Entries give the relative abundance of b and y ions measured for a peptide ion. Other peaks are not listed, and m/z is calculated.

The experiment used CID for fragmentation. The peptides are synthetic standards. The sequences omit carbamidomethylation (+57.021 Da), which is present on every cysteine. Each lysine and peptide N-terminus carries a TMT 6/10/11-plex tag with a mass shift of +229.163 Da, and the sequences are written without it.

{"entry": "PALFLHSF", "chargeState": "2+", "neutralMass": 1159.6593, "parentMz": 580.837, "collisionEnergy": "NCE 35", "mz": [166.086, 253.118, 390.177, 398.260, 417.729, 454.781, 498.297, 503.261, 511.344, 650.330, 658.413, 763.414, 771.497, 908.556], "y": [20, 110, 200, 40, 10, 850, 930, 710, 100, 40, 280, 10, 1000, 100], "ann": ["y1", "y2", "y3", "b2", "y7++", "b6++", "b7++", "y4", "b3", "y5", "b4", "y6", "b5", "b6"]}

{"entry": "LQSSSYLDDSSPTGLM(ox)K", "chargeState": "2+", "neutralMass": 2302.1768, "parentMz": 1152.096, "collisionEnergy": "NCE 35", "mz": [376.276, 558.345, 645.377, 732.409, 891.517, 895.472, 1008.556, 1065.581, 1123.583, 1180.608, 1238.610, 1295.635, 1325.642, 1408.719, 1412.674, 1610.775, 1658.814, 1780.880], "y": [77, 77, 77, 77, 308, 154, 154, 692, 769, 308, 1000, 154, 154, 77, 308, 77, 77, 154], "ann": ["y1", "b3", "b4", "b5", "y6", "b6", "b7", "y8", "b8", "y9", "b9", "y10", "b10", "y11", "b11", "b13", "y13", "b15"]}

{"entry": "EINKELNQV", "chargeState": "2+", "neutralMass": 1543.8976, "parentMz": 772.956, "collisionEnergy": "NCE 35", "mz": [359.213, 360.188, 472.297, 473.272, 536.824, 586.340, 593.366, 602.314, 650.387, 714.417, 943.598, 959.572, 1072.640, 1073.615, 1185.724, 1186.699, 1299.767], "y": [90, 20, 100, 20, 290, 50, 230, 40, 490, 1000, 30, 40, 50, 100, 60, 100, 40], "ann": ["b1", "y3", "b2", "y4", "b5++", "b3", "b6++", "y5", "b7++", "b8++", "b4", "y6", "b5", "y7", "b6", "y8", "b7"]}

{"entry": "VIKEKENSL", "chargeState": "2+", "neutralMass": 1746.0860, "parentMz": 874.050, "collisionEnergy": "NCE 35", "mz": [329.239, 442.323, 464.815, 643.444, 653.393, 707.965, 709.935, 764.987, 799.581, 808.503, 819.477, 928.623, 948.520, 1285.881, 1305.778, 1414.924, 1418.862], "y": [170, 90, 30, 280, 120, 580, 250, 1000, 450, 610, 400, 340, 190, 10, 260, 20, 280], "ann": ["b1", "b2", "b4++", "b5++", "y7++", "b6++", "y8++", "b7++", "b3", "b8++", "y5", "b4", "y6", "b5", "y7", "b6", "y8"]}

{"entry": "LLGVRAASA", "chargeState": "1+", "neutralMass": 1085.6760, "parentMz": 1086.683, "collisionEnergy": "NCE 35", "mz": [343.254, 456.338, 475.262, 513.360, 574.331, 612.428, 631.352, 744.436, 768.529, 839.566, 910.604, 997.636], "y": [70, 110, 20, 170, 20, 180, 40, 60, 260, 70, 160, 1000], "ann": ["b1", "b2", "y5", "b3", "y6", "b4", "y7", "y8", "b5", "b6", "b7", "b8"]}

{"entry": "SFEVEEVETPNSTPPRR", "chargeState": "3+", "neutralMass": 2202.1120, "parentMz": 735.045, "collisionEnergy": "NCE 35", "mz": [263.166, 313.690, 317.202, 331.220, 357.206, 414.228, 428.273, 462.754, 464.271, 513.278, 525.326, 577.799, 593.313, 626.373, 627.333, 691.855, 692.382, 713.405, 756.376, 805.910, 821.424, 827.448, 870.432, 924.501, 943.966, 950.467, 1015.007, 1025.549, 1049.535, 1154.591, 1178.578, 1279.625, 1577.753, 1678.801], "y": [118, 43, 32, 11, 32, 21, 32, 269, 118, 1000, 194, 54, 269, 43, 753, 269, 398, 624, 43, 237, 365, 43, 97, 140, 129, 634, 323, 129, 194, 11, 441, 204, 11, 21], "ann": ["y4++", "y5++", "b1", "y2", "y6++", "y7++", "y3", "y8++", "b2", "y9++", "y4", "y10++", "b3", "y5", "y11++", "y12++", "b4", "y6", "y13++", "y14++", "b5", "y7", "y15++", "y8", "y16++", "b6", "b16++", "y9", "b7", "y10", "b8", "b9", "b12", "b13"]}

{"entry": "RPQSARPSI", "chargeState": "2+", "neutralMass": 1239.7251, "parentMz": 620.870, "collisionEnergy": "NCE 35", "mz": [219.134, 316.187, 385.230, 386.271, 428.238, 463.280, 472.288, 511.806, 543.325, 555.323, 611.383, 630.357, 698.415, 769.452, 855.468, 925.553], "y": [10, 60, 40, 290, 20, 710, 40, 60, 300, 670, 290, 20, 10, 40, 1000, 60], "ann": ["y2", "y3", "b5++", "b1", "y8++", "b6++", "y4", "b7++", "y5", "b8++", "b3", "y6", "b4", "b5", "y8", "b6"]}

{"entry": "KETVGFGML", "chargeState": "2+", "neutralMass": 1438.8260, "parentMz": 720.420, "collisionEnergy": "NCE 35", "mz": [458.797, 487.308, 560.842, 587.428, 589.353, 654.873, 817.518, 916.587, 973.608, 1120.677, 1177.698], "y": [110, 220, 350, 60, 1000, 440, 40, 80, 40, 20, 40], "ann": ["b4++", "b5++", "b6++", "b1", "b7++", "b8++", "b3", "b4", "b5", "b6", "b7"]}

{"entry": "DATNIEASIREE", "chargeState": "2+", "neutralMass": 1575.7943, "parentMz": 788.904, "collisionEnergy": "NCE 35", "mz": [345.197, 416.234, 417.204, 433.204, 473.746, 517.282, 530.767, 546.288, 631.325, 633.320, 650.857, 704.357, 715.378, 744.409, 833.400, 873.452, 944.489, 946.484, 1031.521, 1060.527, 1144.605, 1161.575, 1232.612], "y": [450, 300, 40, 90, 20, 150, 20, 80, 510, 170, 760, 1000, 750, 480, 290, 940, 350, 180, 260, 240, 80, 300, 580], "ann": ["b1", "b2", "y7++", "y3", "y8++", "b3", "y9++", "y4", "b4", "y5", "b10++", "y6", "b11++", "b5", "y7", "b6", "b7", "y8", "b8", "y9", "b9", "y10", "y11"]}

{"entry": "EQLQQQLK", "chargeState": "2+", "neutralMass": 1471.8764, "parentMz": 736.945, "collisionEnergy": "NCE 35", "mz": [359.213, 376.276, 487.271, 489.360, 557.843, 600.355, 617.418, 728.414, 745.477, 856.473, 873.536, 984.531, 986.620, 1097.615, 1114.678], "y": [212, 442, 305, 288, 9, 279, 221, 1000, 124, 274, 288, 243, 226, 279, 199], "ann": ["b1", "y1", "b2", "y2", "y7++", "b3", "y3", "b4", "y4", "b5", "y5", "b6", "y6", "b7", "y7"]}

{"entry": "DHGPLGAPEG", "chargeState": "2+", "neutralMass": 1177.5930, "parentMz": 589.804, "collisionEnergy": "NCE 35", "mz": [205.082, 302.135, 345.197, 373.172, 375.211, 403.722, 430.193, 439.240, 482.256, 487.766, 539.278, 543.277, 552.288, 640.330, 697.352, 749.414, 806.436, 834.410, 877.473], "y": [10, 520, 50, 40, 30, 140, 30, 240, 90, 40, 80, 30, 370, 30, 60, 160, 110, 30, 1000], "ann": ["y2", "y3", "b1", "y4", "b5++", "b6++", "y5", "b7++", "b2", "b8++", "b3", "y6", "b9++", "y7", "y8", "b5", "b6", "y9", "b7"]}

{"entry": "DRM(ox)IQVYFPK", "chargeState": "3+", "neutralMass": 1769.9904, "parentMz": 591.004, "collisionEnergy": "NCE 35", "mz": [473.328, 576.308, 620.397, 649.842, 783.460], "y": [1000, 333, 167, 500, 167], "ann": ["y2", "b7++", "y3", "b8++", "y4"]}

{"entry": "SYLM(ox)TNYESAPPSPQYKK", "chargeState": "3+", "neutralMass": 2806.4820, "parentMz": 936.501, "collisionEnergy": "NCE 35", "mz": [376.276, 480.266, 561.358, 593.350, 604.874, 653.400, 701.927, 733.534, 737.445, 740.385, 780.961, 841.433, 845.482, 896.597, 927.014, 955.476, 984.036, 1034.559, 1118.539, 1121.708, 1208.740, 1216.614, 1246.151, 1247.582, 1305.793, 1334.614, 1402.846, 1405.651], "y": [22, 22, 89, 44, 56, 44, 1000, 22, 78, 56, 67, 22, 22, 33, 33, 44, 11, 22, 22, 89, 22, 22, 22, 44, 78, 33, 144, 133], "ann": ["y1", "b2", "y5++", "b3", "y6++", "y7++", "y8++", "y2", "y9++", "b4", "y10++", "b5", "y11++", "y3", "y12++", "b6", "y13++", "y14++", "b7", "y5", "y6", "b17++", "y17++", "b8", "y7", "b9", "y8", "b10"]}

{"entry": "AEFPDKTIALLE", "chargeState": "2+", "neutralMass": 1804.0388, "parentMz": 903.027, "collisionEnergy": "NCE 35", "mz": [430.250, 573.832, 577.318, 624.355, 659.397, 680.897, 716.416, 772.958, 789.398, 829.500, 1016.655, 1228.735], "y": [30, 20, 20, 130, 20, 280, 660, 1000, 70, 670, 50, 20], "ann": ["b2", "b6++", "b3", "b7++", "y6", "b8++", "b9++", "b10++", "b5", "b11++", "y7", "y9"]}